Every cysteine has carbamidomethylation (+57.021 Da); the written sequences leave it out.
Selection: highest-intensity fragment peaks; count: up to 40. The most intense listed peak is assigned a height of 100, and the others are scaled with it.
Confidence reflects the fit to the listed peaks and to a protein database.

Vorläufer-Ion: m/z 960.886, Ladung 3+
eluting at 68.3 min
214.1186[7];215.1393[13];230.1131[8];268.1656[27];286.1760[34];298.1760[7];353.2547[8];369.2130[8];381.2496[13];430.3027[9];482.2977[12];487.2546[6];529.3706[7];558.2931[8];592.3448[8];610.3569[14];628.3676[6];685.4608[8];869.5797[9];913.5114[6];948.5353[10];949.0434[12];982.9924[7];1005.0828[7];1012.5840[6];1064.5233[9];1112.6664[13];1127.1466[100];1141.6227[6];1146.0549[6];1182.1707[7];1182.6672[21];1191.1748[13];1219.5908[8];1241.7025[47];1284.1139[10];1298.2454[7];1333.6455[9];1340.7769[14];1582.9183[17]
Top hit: LATLTQPFIEALGGKVEGADLAGVVALVK 0.99
PTMs: none
Explained intensity: 82%
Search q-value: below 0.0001
Protein match: Glutamate--tRNA ligase (gltX, Q0K926)
Protein positions: 325-353
Organism: Cupriavidus necator
Ion assignments:
ion	m/z
int(TL)	215.1393
int(TQ)	230.1131
b3-H2O	268.1656
b3	286.1760
b4-H2O	381.2496
y4	430.3027
b5-H2O	482.2977
int(PFIE)	487.2546
y5	529.3706
int(PFIEA)	558.2931
b6-H2O	610.3569
b6	628.3676
y7	685.4608
y9	869.5797
b18²⁺	913.5114
y20²⁺	948.5353
y20²⁺+i	949.0434
y21²⁺	1005.0828
y12	1112.6664
y23²⁺	1127.1466
y24-H2O²⁺	1182.1707
y24-NH3²⁺	1182.6672
y24²⁺	1191.1748
y13	1241.7025
y26²⁺	1298.2454
y14	1340.7769
y17	1582.9183

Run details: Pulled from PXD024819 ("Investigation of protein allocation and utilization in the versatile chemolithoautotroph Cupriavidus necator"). Source species: Cupriavidus necator H16. Sample details: strain: H16 (DSM 428); genome: GCA_000009285.2; material: whole cells; setting: chemostat steady state; medium: minimal medium, ammonium limitation (fructose carbon source); dilution rate: 0.20 per hour. Proteolysis was carried out with trypsin. Which instrument and fragmentation? Q Exactive HF and HCD.